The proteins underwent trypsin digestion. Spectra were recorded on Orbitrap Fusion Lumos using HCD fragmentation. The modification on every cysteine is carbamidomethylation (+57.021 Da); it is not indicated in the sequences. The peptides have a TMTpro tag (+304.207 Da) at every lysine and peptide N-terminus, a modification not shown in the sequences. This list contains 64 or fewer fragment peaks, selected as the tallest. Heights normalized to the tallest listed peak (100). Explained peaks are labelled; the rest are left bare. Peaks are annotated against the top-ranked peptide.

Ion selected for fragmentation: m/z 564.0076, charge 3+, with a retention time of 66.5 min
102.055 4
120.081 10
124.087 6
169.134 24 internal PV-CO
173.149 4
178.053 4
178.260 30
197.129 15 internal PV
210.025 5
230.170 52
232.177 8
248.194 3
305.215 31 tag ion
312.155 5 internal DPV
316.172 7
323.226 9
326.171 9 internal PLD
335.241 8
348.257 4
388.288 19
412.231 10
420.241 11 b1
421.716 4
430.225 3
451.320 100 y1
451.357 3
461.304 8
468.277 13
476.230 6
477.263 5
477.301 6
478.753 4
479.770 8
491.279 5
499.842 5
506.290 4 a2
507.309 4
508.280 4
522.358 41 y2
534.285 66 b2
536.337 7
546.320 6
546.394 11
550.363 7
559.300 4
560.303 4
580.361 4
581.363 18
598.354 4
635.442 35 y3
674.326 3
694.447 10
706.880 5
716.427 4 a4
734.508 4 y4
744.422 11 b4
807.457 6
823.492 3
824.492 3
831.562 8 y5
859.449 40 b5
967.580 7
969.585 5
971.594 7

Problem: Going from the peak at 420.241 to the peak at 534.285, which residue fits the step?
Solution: The spacing comes out at 114.044. That corresponds to asparagine (N), residue mass 114.043.

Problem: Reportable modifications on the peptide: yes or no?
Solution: Nope.

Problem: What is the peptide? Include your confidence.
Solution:
#1 DNPLDPVLAK, 0.99

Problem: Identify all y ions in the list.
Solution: y1, y2, y3, y4 and y5.